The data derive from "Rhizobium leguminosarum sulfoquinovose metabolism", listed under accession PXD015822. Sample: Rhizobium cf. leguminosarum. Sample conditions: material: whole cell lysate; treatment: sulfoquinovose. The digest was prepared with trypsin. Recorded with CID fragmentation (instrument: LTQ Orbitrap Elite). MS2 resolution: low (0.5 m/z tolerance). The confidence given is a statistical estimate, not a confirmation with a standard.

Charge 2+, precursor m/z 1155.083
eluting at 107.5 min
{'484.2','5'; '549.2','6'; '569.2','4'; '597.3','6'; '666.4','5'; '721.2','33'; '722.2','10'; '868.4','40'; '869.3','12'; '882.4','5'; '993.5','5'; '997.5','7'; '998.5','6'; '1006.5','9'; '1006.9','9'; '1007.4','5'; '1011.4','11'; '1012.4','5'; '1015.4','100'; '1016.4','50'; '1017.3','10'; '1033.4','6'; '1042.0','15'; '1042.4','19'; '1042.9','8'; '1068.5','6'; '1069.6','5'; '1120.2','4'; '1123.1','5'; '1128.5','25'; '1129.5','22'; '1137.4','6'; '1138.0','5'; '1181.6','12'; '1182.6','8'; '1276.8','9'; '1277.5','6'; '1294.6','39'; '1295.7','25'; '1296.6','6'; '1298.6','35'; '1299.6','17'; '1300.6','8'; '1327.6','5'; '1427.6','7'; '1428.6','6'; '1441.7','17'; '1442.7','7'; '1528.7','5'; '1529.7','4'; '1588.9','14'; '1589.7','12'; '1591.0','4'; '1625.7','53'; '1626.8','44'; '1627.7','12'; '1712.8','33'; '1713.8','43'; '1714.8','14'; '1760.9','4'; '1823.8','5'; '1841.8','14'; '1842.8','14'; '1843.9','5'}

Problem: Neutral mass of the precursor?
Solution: 2308.151 Da, where the mass equals 2 times (m/z − 1.00728).

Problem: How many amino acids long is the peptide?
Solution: Residue count: 22.

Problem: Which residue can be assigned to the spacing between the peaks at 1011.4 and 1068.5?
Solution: The gap amounts to 57.1; the matching residue is glycine (G) at residue mass 57.0.

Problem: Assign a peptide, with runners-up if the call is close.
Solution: {"LIAGLESPTEGLIFFGDEDASK": "99%"}

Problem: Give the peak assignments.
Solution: 549.2 y5+ | 569.2 a6+ | 597.3 b6+ | 666.4 b7-H2O+ | 721.2 y7+ | 722.2 y7+ iso1 | 868.4 y8+ | 869.3 y8+ iso1 | 882.4 b9+ | 993.5 b10-H2O+ | 1006.9 y19++ | 1011.4 b10+ | 1012.4 b10+ iso1 | 1015.4 y9+ | 1016.4 y9+ iso1 | 1042.4 y20++ | 1068.5 b11+ | 1069.6 b11+ iso1 | 1128.5 y10+ | 1129.5 y10+ iso1 | 1181.6 b12+ | 1182.6 b12+ iso1 | 1276.8 b13-H2O+ | 1294.6 b13+ | 1295.7 b13+ iso1 | 1298.6 y12+ | 1299.6 y12+ iso1 | 1427.6 y13+ | 1428.6 y13+ iso1 | 1441.7 b14+ | 1442.7 b14+ iso1 | 1528.7 y14+ | 1529.7 y14+ iso1 | 1588.9 b15+ | 1589.7 b15+ iso1 | 1625.7 y15+ | 1626.8 y15+ iso1 | 1712.8 y16+ | 1713.8 y16+ iso1 | 1760.9 b17+ | 1823.8 y17-H2O+ | 1841.8 y17+ | 1842.8 y17+ iso1

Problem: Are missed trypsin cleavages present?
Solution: No, none.

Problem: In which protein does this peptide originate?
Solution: Sulfate ABC transporter ATP-binding protein (A4U53_00105, A0A179BVT9, Rhizobium leguminosarum), residues 47 to 68; number of other genes with the same peptide: 13.